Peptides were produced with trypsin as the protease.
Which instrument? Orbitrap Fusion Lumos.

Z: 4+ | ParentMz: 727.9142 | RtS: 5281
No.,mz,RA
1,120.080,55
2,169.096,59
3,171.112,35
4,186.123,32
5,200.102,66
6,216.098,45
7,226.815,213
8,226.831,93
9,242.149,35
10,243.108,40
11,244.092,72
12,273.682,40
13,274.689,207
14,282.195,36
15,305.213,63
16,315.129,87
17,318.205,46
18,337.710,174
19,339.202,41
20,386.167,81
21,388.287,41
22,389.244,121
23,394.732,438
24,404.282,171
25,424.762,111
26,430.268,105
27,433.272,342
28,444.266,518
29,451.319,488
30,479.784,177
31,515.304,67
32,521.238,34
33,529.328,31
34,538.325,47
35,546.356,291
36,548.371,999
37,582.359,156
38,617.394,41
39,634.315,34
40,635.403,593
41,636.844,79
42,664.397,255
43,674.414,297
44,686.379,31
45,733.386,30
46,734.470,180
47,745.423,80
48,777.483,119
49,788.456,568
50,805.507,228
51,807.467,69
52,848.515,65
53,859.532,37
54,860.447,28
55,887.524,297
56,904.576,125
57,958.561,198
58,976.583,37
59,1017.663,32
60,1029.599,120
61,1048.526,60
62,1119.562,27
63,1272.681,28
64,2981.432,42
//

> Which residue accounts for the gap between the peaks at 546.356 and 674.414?
The residue mass of glutamine (Q) is 128.059, which matches the gap of 128.058.

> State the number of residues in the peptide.
22 residues.

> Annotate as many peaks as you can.
imm F	120.080
int VA	171.112
int AQ	200.102
int SQ	216.098
int LQ	242.149
int QN	243.108
int QD	244.092
y2++	274.689
tag ion	305.213
int AQD	315.129
y3++	318.205
int AAQD	386.167
b1	433.272
y1	451.319
b2-NH3	529.328
b2	546.356
y2	548.371
y3-H2O	617.394
y3	635.403
b3	674.414
y4	734.470
b4	788.456
y5	805.507
a5	859.532
b5	887.524
y6	904.576
b6	958.561
y7	1017.663
b7	1029.599
b9	1272.681

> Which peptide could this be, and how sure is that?
* [TMTpro]-QLQNVAAQDVSAFSQIVAVSPK[TMTpro], probability 99%

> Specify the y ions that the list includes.
y1, y2, y3, y4, y5, y6 and y7.

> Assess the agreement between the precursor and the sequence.
Since the calculated m/z is 727.9152, the error works out to -1.3 ppm.

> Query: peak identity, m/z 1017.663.
m/z: 1017.663 | Ion: y7 | Description: the last 7 residues (IVAVSPK), charge 1+

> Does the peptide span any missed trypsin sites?
Missed sites: 0.